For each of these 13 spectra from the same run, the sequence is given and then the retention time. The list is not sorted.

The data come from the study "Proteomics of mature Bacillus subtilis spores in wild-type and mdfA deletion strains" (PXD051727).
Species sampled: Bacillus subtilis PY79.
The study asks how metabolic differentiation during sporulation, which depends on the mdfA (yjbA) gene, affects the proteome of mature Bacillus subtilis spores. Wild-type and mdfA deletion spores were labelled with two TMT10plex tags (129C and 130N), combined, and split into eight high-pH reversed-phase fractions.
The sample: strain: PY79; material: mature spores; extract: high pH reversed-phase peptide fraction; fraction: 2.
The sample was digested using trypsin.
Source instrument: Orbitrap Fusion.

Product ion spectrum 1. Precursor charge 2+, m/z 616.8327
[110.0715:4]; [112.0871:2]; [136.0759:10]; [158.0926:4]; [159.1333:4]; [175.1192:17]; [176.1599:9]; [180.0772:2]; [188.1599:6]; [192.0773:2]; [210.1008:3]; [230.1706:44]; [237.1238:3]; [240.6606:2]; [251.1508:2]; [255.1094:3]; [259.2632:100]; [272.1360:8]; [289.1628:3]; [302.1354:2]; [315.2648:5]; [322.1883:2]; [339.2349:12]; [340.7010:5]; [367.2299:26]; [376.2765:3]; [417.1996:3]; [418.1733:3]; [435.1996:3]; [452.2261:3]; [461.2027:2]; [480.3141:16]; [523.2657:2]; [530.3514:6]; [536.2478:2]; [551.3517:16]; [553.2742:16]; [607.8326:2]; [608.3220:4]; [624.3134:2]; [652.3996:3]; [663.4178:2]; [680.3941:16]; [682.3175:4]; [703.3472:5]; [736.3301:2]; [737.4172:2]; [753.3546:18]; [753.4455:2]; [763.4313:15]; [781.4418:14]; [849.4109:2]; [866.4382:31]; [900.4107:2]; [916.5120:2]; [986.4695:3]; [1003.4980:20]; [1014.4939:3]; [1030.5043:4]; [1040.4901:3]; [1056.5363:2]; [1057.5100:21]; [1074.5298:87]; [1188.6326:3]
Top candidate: [TMT6plex]-HLAETYNR
Certainty: very high, 99%
Runners-up: n/a
Labelled peaks:
175.12 y1 +R
289.16 y2 +N
452.23 y3 +Y
553.27 y4 +T
682.32 y5 +E
753.35 y6 +A
866.44 y7 +L
367.23 b1 +[TMT6plex]-H
480.31 b2 +L
551.35 b3 +A
680.39 b4 +E
340.70 b4^2
781.44 b5 +T
158.09 y1-17
272.14 y2-17
435.20 y3-17
536.25 y4-17
736.33 y6-17
849.41 y7-17
763.43 b5-18
339.23 a1
652.40 a4
753.45 a5
607.83 precursor-18^2
608.32 precursor-17^2
302.14 internal AET
110.07 imm H
112.09 imm R-17
136.08 imm Y
230.17 cleaved tag
RT (min): 18.0

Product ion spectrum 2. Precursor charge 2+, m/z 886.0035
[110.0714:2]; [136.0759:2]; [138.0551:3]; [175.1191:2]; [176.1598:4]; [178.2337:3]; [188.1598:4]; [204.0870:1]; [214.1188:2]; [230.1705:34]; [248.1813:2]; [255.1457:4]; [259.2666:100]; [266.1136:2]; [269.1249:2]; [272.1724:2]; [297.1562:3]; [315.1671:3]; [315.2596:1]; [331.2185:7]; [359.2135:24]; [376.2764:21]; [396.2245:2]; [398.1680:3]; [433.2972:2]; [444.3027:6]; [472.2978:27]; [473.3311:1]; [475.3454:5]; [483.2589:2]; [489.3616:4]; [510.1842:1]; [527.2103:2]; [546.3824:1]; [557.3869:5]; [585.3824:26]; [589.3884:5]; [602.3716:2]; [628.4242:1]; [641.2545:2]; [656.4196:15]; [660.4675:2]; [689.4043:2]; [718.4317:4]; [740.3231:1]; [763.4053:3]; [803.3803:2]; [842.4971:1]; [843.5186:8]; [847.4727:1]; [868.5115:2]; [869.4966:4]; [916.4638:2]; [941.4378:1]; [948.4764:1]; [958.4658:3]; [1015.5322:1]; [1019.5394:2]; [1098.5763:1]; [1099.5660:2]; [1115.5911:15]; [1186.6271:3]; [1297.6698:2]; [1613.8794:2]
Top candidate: [TMT6plex]-ELLAPGNEENVK[TMT6plex]
Certainty: very high, 99%
Runners-up: n/a
Labelled peaks:
376.28 y1 +K[TMT6plex]
475.35 y2 +V
589.39 y3 +N
718.43 y4 +E
847.47 y5 +E
1115.59 y8 +PGN
1186.63 y9 +A
359.21 b1 +[TMT6plex]-E
472.30 b2 +L
585.38 b3 +L
656.42 b4 +A
331.22 a1
444.30 a2
557.39 a3
628.42 a4
214.12 internal NV
269.12 internal PGN
398.17 internal PGNE
527.21 internal PGNEE
641.25 internal PGNEEN
230.17 cleaved tag
RT (min): 52.4

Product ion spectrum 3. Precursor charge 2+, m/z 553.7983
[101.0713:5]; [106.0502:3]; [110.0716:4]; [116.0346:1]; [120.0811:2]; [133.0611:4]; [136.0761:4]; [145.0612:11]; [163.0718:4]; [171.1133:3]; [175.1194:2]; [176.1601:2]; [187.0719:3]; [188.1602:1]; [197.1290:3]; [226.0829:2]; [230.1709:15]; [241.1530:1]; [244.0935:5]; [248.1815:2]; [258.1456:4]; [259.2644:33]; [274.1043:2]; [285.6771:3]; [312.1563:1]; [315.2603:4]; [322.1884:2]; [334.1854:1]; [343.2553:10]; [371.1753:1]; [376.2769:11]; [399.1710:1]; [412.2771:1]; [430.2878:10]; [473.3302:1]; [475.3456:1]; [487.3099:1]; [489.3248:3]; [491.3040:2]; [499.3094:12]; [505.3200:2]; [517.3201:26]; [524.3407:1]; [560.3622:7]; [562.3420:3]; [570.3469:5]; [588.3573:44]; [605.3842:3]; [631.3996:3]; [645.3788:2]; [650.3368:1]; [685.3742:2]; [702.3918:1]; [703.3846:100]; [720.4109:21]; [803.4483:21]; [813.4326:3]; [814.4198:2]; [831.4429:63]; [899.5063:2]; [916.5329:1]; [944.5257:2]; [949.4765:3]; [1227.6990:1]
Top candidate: [TMT6plex]-LSSADQLGS
Certainty: very high, 99%
Runners-up: n/a
Labelled peaks:
106.05 y1 +S
163.07 y2 +G
343.26 b1 +[TMT6plex]-L
430.29 b2 +S
517.32 b3 +S
588.36 b4 +A
703.38 b5 +D
831.44 b6 +Q
944.53 b7 +L
145.06 y2-18
258.15 y3-18
412.28 b2-18
499.31 b3-18
570.35 b4-18
685.37 b5-18
813.43 b6-18
814.42 b6-17
315.26 a1
489.32 a3
560.36 a4
803.45 a6
916.53 a7
171.11 internal LG
187.07 internal AD
244.09 internal DQ
274.10 internal SAD
101.07 imm Q
230.17 cleaved tag
RT (min): 42.5

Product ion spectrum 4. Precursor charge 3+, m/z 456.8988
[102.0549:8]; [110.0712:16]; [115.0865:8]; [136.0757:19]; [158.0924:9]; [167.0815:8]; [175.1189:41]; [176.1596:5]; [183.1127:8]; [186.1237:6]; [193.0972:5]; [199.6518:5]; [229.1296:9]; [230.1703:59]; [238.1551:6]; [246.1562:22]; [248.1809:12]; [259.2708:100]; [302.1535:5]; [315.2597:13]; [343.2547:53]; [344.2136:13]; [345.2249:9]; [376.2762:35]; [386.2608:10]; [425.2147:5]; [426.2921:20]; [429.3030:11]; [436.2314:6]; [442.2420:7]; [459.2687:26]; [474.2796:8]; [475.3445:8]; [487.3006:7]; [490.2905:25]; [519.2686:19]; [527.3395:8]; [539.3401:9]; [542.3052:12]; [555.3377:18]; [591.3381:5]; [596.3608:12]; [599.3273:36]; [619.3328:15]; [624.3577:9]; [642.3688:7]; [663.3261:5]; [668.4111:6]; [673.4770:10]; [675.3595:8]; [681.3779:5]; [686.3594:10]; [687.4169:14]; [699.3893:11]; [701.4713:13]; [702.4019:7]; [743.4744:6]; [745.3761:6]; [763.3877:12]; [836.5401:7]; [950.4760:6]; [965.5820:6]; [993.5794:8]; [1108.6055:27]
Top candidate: [TMT6plex]-LM[Oxidation]ESGM[Oxidation]NVAR
Certainty: very high, 99%
Runners-up: n/a
Labelled peaks:
175.12 y1 +R
246.16 y2 +A
345.22 y3 +V
459.27 y4 +N
663.33 y6 +GM[Oxidation]
343.25 b1 +[TMT6plex]-L
490.29 b2 +M[Oxidation]
619.33 b3 +E
763.39 b5 +SG
158.09 y1-17
229.13 y2-17
442.24 y4-17
542.31 y5-64
599.33 y6-64
686.36 y7-64
426.29 b2-64
555.34 b3-64
642.37 b4-64
699.39 b5-64
745.38 b5-18
315.26 a1
591.34 a3
102.05 imm E
230.17 cleaved tag
RT (min): 24.4

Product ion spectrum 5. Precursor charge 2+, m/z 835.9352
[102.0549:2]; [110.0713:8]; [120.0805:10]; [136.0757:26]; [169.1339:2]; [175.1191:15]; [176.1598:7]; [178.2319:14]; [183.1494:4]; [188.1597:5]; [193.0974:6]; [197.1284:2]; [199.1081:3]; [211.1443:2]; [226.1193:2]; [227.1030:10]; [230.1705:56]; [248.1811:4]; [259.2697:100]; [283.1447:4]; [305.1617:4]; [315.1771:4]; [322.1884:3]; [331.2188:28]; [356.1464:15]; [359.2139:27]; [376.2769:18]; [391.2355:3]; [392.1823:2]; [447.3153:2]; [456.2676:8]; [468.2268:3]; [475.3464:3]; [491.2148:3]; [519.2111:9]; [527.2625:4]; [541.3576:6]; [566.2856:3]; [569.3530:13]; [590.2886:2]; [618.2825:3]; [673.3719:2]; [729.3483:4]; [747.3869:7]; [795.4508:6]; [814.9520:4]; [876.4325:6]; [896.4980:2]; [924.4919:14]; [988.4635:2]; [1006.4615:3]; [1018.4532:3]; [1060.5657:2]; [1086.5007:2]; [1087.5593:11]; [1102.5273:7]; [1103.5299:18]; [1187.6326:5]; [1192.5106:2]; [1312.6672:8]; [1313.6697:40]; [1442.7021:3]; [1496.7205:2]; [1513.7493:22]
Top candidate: [TMT6plex]-EPLPEEYVYFR
Certainty: very high, 99%
Runners-up: n/a
Labelled peaks:
175.12 y1 +R
322.19 y2 +F
747.39 y5 +YVY
876.43 y6 +E
1102.53 y8 +PE
1312.67 y10 +PL
359.21 b1 +[TMT6plex]-E
456.27 b2 +P
569.35 b3 +L
795.45 b5 +PE
924.49 b6 +E
1087.56 b7 +Y
305.16 y2-17
468.23 y3-17
331.22 a1
541.36 a3
896.50 a6
356.15 internal PEE
392.18 internal EYV
519.21 internal PEEY
566.29 internal PLPEE
618.28 internal PEEYV
729.35 internal PLPEEY
102.05 imm E
120.08 imm F
136.08 imm Y
230.17 cleaved tag
RT (min): 73.6

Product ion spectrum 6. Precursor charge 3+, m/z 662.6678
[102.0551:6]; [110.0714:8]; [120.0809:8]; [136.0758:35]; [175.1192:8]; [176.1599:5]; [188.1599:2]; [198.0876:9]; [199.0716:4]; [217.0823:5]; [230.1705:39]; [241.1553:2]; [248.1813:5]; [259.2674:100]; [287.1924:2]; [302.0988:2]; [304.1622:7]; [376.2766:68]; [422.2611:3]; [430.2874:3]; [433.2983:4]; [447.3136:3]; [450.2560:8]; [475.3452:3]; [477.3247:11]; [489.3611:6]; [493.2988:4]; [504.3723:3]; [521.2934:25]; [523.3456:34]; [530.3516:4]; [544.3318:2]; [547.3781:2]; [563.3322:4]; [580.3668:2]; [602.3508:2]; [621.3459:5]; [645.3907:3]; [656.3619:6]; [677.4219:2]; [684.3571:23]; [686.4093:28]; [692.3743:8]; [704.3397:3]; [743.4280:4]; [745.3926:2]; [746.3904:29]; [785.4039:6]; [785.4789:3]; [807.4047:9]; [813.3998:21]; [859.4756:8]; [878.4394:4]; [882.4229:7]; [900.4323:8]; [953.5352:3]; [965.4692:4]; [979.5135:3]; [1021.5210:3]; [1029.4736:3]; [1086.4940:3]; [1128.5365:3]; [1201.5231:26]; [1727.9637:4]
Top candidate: [TMT6plex]-GYAYESEGDVYFK[TMT6plex]
Certainty: very high, 99%
Runners-up: n/a
Labelled peaks:
376.28 y1 +K[TMT6plex]
523.35 y2 +F
686.41 y3 +Y
785.48 y4 +V
287.19 b1 +[TMT6plex]-G
450.26 b2 +Y
521.29 b3 +A
684.36 b4 +Y
813.40 b5 +E
900.43 b6 +S
1029.47 b7 +E
1086.49 b8 +G
1201.52 b9 +D
882.42 b6-18
422.26 a2
493.30 a3
656.36 a4
785.40 a5
199.07 internal ES-18
217.08 internal ES
302.10 internal EGD
102.06 imm E
120.08 imm F
136.08 imm Y
230.17 cleaved tag
RT (min): 62.8

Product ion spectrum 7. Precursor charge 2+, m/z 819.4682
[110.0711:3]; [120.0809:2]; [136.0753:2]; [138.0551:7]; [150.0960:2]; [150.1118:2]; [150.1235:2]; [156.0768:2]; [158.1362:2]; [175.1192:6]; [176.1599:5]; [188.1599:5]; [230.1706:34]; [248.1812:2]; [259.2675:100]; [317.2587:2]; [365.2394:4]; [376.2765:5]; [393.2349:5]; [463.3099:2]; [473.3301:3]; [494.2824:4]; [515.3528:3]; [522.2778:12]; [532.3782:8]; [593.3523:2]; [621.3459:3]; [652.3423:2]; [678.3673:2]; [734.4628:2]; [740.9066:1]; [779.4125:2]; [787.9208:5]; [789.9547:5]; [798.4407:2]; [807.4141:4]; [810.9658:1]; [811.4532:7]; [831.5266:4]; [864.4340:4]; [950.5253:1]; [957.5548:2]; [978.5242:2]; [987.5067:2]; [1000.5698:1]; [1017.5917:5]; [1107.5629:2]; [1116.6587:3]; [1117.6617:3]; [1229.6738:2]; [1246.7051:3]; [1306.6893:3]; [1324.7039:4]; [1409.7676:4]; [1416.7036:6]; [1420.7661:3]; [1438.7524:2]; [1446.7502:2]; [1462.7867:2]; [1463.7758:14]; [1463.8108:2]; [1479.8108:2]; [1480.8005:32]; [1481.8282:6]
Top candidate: [TMT6plex]-YEVGEGIEK[TMT6plex]R
Certainty: very high, 99%
Runners-up: n/a
Labelled peaks:
175.12 y1 +R
532.38 y2 +K[TMT6plex]
831.53 y5 +GIE
1017.59 y7 +GE
1116.66 y8 +V
393.23 b1 +[TMT6plex]-Y
522.28 b2 +E
621.35 b3 +V
678.37 b4 +G
807.41 b5 +E
864.43 b6 +G
1463.81 b9 +IEK[TMT6plex]
515.35 y2-17
1000.57 y7-17
365.24 a1
494.28 a2
593.35 a3
779.41 a5
136.08 imm Y
230.17 cleaved tag
1117.66 y8 iso1
RT (min): 40.1

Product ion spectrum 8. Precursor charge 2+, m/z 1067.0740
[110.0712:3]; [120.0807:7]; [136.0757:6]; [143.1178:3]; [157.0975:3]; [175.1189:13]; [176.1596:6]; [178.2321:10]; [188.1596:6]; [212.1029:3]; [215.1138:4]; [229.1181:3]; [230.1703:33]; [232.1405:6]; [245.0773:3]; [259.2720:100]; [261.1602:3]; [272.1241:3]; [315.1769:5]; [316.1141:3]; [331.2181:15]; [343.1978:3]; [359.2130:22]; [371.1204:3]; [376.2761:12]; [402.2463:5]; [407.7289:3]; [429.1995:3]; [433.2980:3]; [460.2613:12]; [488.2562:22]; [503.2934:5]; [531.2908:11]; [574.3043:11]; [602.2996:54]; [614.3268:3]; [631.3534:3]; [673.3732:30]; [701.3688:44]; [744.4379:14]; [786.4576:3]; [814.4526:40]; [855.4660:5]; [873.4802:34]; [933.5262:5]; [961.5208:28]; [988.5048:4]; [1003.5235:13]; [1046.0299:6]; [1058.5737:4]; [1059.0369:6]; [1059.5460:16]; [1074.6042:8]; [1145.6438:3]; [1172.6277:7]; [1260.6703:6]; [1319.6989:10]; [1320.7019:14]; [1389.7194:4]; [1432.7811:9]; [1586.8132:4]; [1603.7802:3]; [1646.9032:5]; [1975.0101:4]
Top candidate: [TMT6plex]-EENVLFIADEIQTGLGR
Certainty: very high, 99%
Runners-up: n/a
Labelled peaks:
175.12 y1 +R
232.14 y2 +G
402.25 y4 +GL
503.29 y5 +T
631.35 y6 +Q
744.44 y7 +I
873.48 y8 +E
988.50 y9 +D
1059.55 y10 +A
1172.63 y11 +I
1319.70 y12 +F
1432.78 y13 +L
359.21 b1 +[TMT6plex]-E
488.26 b2 +E
602.30 b3 +N
701.37 b4 +V
814.45 b5 +L
961.52 b6 +F
1074.60 b7 +I
1145.64 b8 +A
1260.67 b9 +D
1389.72 b10 +E
215.11 y2-17
614.33 y6-17
855.47 y8-18
331.22 a1
460.26 a2
574.30 a3
673.37 a4
786.46 a5
933.53 a6
245.08 internal DE
261.16 internal LF
316.11 internal ADE
343.20 internal IQT
429.20 internal IADE
120.08 imm F
230.17 cleaved tag
1320.70 y12 iso1
RT (min): 101.2

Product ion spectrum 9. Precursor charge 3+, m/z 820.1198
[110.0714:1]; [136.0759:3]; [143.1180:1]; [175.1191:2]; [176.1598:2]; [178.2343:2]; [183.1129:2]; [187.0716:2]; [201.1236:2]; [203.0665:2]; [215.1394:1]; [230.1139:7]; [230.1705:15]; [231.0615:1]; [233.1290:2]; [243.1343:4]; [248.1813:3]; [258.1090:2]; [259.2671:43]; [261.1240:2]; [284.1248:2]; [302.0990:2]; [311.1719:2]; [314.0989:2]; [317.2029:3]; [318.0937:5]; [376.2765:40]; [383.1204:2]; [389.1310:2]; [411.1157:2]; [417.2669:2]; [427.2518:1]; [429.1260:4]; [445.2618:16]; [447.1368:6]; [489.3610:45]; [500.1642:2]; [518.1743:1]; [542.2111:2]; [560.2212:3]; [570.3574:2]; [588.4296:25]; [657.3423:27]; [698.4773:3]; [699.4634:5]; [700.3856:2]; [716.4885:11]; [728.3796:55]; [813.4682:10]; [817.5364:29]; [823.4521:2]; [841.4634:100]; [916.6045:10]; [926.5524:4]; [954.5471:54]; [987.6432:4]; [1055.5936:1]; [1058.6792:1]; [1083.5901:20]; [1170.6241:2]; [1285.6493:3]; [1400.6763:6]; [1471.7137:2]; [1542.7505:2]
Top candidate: [TMT6plex]-SQPDALIESDDAAVTQVIK[TMT6plex]
Certainty: very high, 99%
Runners-up: n/a
Labelled peaks:
376.28 y1 +K[TMT6plex]
489.36 y2 +I
588.43 y3 +V
716.49 y4 +Q
817.54 y5 +T
916.60 y6 +V
987.64 y7 +A
1058.68 y8 +A
317.20 b1 +[TMT6plex]-S
445.26 b2 +Q
657.34 b4 +PD
728.38 b5 +A
841.46 b6 +L
954.55 b7 +I
1083.59 b8 +E
1170.62 b9 +S
1285.65 b10 +D
1400.68 b11 +D
1471.71 b12 +A
1542.75 b13 +A
698.48 y4-18
699.46 y4-17
427.25 b2-18
823.45 b6-18
417.27 a2
700.39 a5
813.47 a6
926.55 a7
1055.59 a8
183.11 internal VT-18
187.07 internal DA
201.12 internal VT
203.07 internal SD
215.14 internal IE-28
230.11 internal TQ
231.06 internal DD
243.13 internal IE
258.11 internal DAA
284.12 internal PDA
302.10 internal DDA
318.09 internal SDD
389.13 internal SDDA
447.14 internal ESDD
230.17 cleaved tag
RT (min): 78.3

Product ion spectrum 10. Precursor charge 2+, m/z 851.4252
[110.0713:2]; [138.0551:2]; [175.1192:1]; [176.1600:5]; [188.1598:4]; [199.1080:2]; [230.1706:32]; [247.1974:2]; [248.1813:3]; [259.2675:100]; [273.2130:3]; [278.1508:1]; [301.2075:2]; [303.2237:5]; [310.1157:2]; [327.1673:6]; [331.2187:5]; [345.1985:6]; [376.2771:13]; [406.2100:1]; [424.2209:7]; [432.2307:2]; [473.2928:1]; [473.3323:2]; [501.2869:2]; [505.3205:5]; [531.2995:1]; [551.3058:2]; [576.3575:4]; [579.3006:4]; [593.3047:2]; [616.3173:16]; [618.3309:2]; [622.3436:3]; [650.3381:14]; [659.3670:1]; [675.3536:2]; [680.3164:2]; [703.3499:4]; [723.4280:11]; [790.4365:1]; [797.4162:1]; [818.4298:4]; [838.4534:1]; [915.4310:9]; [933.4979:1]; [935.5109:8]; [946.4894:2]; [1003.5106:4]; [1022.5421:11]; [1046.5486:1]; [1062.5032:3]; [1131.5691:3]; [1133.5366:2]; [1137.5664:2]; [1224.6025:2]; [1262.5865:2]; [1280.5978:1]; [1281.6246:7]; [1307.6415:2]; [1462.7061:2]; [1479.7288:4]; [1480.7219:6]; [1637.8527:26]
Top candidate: [TMT6plex]-TM[Oxidation]SDSPDFAEK[TMT6plex]
Certainty: very high, 99%
Runners-up: n/a
Labelled peaks:
376.28 y1 +K[TMT6plex]
505.32 y2 +E
576.36 y3 +A
723.43 y4 +F
838.45 y5 +D
935.51 y6 +P
1022.54 y7 +S
1137.57 y8 +D
1224.60 y9 +S
331.22 b1 +[TMT6plex]-T
680.32 b4 +M[Oxidation]SD
1307.64 y10-64
501.29 b3-64
616.32 b4-64
703.35 b5-64
915.43 b7-64
1062.50 b8-64
1133.54 b9-64
1262.59 b10-64
303.22 a1
230.17 cleaved tag
RT (min): 39.6

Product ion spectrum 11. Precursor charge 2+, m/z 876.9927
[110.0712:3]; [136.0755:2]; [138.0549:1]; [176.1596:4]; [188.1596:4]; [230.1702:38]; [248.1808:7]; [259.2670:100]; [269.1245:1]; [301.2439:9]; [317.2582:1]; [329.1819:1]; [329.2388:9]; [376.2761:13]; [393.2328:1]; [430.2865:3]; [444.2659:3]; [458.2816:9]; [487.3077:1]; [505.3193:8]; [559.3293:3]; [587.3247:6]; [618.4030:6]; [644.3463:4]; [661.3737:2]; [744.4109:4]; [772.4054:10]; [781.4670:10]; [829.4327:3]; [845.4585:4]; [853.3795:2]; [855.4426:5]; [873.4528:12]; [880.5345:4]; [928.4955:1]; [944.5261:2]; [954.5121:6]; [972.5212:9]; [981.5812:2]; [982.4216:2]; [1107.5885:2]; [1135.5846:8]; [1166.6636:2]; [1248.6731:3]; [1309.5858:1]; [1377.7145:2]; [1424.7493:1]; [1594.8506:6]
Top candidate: [TMT6plex]-VEEGQTVYIEK[TMT6plex]
Certainty: very high, 99%
Runners-up: n/a
Labelled peaks:
376.28 y1 +K[TMT6plex]
505.32 y2 +E
618.40 y3 +I
781.47 y4 +Y
880.53 y5 +V
981.58 y6 +T
1166.66 y8 +GQ
1424.75 y10 +EE
329.24 b1 +[TMT6plex]-V
458.28 b2 +E
587.32 b3 +E
644.35 b4 +G
772.41 b5 +Q
873.45 b6 +T
972.52 b7 +V
1135.58 b8 +Y
1248.67 b9 +I
1377.71 b10 +E
487.31 y2-18
855.44 b6-18
954.51 b7-18
301.24 a1
430.29 a2
559.33 a3
744.41 a5
845.46 a6
944.53 a7
1107.59 a8
329.18 internal QTV
136.08 imm Y
230.17 cleaved tag
RT (min): 52.2

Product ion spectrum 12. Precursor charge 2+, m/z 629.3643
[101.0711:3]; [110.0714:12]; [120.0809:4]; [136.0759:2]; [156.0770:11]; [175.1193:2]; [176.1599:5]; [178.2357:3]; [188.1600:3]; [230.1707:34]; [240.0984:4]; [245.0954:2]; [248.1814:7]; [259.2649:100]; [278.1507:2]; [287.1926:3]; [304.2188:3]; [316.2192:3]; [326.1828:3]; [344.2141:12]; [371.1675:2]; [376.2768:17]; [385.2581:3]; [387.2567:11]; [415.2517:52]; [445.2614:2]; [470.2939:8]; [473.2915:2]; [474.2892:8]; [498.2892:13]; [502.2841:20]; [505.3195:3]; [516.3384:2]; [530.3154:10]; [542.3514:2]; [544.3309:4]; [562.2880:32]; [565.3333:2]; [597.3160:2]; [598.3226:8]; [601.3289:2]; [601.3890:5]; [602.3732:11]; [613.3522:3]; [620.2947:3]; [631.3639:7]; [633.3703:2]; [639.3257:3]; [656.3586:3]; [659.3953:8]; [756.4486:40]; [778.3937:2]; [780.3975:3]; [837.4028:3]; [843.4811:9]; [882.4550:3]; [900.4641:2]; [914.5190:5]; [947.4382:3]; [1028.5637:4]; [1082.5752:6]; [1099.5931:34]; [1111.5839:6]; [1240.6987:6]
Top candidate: [TMT6plex]-NASPGPEK[TMT6plex]
Certainty: very high, 99%
Runners-up: n/a
Labelled peaks:
376.28 y1 +K[TMT6plex]
505.32 y2 +E
602.37 y3 +P
659.40 y4 +G
756.45 y5 +P
843.48 y6 +S
914.52 y7 +A
344.21 b1 +[TMT6plex]-N
415.25 b2 +A
502.28 b3 +S
656.36 b5 +PG
882.46 b7 +PE
639.33 b5-17
316.22 a1
387.26 a2
474.29 a3
230.17 cleaved tag
RT (min): 19.0

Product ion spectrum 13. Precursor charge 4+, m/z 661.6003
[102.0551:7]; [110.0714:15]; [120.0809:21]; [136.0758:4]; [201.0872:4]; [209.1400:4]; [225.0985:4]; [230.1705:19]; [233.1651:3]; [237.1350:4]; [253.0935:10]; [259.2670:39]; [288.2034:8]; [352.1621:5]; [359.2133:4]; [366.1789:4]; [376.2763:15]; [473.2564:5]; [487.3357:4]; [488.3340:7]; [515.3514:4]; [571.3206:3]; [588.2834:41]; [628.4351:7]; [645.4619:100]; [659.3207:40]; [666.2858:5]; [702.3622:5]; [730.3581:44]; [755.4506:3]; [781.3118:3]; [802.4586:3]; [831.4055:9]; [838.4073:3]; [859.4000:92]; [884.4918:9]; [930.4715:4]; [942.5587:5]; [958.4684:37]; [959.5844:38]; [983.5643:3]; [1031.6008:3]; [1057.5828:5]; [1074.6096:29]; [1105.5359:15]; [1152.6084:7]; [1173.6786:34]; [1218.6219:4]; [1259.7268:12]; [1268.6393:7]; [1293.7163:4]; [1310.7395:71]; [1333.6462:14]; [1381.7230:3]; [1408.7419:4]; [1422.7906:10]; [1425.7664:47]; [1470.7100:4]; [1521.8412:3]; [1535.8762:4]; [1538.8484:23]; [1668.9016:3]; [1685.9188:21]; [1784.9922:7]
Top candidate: [TMT6plex]-ENDAAEVFIDHVDQADIRK[TMT6plex]
Certainty: very high, 99%
Runners-up: n/a
Labelled peaks:
376.28 y1 +K[TMT6plex]
645.46 y3 +IR
959.58 y6 +QAD
1074.61 y7 +D
1173.68 y8 +V
1310.74 y9 +H
1425.77 y10 +D
1538.85 y11 +I
1685.92 y12 +F
1784.99 y13 +V
359.21 b1 +[TMT6plex]-E
473.26 b2 +N
588.28 b3 +D
659.32 b4 +A
730.36 b5 +A
859.40 b6 +E
958.47 b7 +V
1105.54 b8 +F
1218.62 b9 +I
1333.65 b10 +D
1470.71 b11 +H
515.35 y2-17
628.44 y3-17
942.56 y6-17
1057.58 y7-17
1293.72 y9-17
1408.74 y10-17
1668.90 y12-17
884.49 y13-17^2
702.36 a5
831.41 a6
930.47 a7
201.09 internal AE
209.14 internal HV-28
225.10 internal DH-28
237.14 internal HV
253.09 internal DH
352.16 internal DHV
366.18 internal IDH
102.06 imm E
110.07 imm H
120.08 imm F
230.17 cleaved tag
RT (min): 72.2